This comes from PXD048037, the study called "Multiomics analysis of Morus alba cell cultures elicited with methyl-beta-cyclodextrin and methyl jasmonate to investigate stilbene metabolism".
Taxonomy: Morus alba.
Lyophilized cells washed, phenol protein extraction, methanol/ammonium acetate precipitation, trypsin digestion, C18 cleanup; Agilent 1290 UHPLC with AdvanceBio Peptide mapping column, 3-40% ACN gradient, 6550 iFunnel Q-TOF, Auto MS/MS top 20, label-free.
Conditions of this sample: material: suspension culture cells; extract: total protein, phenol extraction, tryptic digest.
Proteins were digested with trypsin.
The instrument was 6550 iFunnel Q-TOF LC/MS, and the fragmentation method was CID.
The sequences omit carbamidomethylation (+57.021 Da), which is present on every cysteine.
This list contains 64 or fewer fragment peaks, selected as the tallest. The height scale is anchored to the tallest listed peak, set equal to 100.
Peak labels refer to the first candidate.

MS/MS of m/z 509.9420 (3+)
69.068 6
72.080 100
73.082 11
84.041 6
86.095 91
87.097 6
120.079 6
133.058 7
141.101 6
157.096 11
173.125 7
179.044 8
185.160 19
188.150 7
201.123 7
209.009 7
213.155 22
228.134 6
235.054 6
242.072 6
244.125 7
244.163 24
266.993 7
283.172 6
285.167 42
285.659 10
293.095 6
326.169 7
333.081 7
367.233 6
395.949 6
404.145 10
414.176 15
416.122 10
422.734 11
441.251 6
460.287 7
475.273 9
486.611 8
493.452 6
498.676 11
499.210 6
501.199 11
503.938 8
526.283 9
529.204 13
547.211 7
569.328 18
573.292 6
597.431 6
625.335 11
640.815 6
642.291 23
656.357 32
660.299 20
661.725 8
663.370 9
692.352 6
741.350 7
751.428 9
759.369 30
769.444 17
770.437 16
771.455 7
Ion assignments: 244.163: y2 +PK; 569.328: y5 +PEV; 285.167: y5 2+; 656.357: y6 +S; 769.444: y7 +L; 333.081: b3 +DCG; 547.211: b5 +LT; 660.299: b6 +I; 759.369: b7 +V; 751.428: y7-H2O; 529.204: b5-H2O; 642.291: b6-H2O; 741.350: b7-H2O; 503.938: precursor-H2O 3+; 173.125: internal-LS-CO; 201.123: internal-LS; 326.169: internal-PEV; 72.080: immonium V; 86.095: immonium L/I; 87.097: immonium L/I isotope
Sequence: DCGLTIVLSPEVPK 99%
Modifications: only the fixed ones
Chemical formula: C67H114N16O22S
Monoisotopic mass: 1526.8014 Da
Mass error: +1.8 ppm
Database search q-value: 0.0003
Measured neutral mass: 1526.804 Da
Order not fixed by the main ion series: D1-G3, L4-T5, P10-V12, P13-K14